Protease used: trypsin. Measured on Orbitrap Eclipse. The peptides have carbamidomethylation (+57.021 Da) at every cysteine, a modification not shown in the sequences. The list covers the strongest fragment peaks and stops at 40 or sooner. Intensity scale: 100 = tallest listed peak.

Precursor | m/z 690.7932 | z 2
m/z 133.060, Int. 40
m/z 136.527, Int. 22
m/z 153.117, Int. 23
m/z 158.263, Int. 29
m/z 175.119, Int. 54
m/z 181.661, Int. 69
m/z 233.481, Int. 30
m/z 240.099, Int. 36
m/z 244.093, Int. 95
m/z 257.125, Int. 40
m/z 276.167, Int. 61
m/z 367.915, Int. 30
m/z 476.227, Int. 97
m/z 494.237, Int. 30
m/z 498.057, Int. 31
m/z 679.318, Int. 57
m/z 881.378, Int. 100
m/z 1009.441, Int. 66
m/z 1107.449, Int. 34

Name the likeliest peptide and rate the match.
DQQQSDGQW[Dioxidation]TR, probable

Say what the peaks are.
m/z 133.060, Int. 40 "?"
m/z 136.527, Int. 22 "?"
m/z 153.117, Int. 23 "?"
m/z 158.263, Int. 29 "?"
m/z 175.119, Int. 54 "y1"
m/z 181.661, Int. 69 "?"
m/z 233.481, Int. 30 "?"
m/z 240.099, Int. 36 "?"
m/z 244.093, Int. 95 "b2"
m/z 257.125, Int. 40 "int(QQ)"
m/z 276.167, Int. 61 "y2"
m/z 367.915, Int. 30 "?"
m/z 476.227, Int. 97 "y3-H2O"
m/z 494.237, Int. 30 "y3"
m/z 498.057, Int. 31 "?"
m/z 679.318, Int. 57 "y5"
m/z 881.378, Int. 100 "y7"
m/z 1009.441, Int. 66 "y8"
m/z 1107.449, Int. 34 "?"

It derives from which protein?
Protein Rv2993c (Rv2993c, I6Y276), residues 150 to 160.

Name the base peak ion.
Assignment for m/z 881.378: y7, i.e. the last 7 residues (SDGQWTR), charge 1+.

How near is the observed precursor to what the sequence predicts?
The deviation from the calculated m/z of 690.7924 is +1.2 ppm.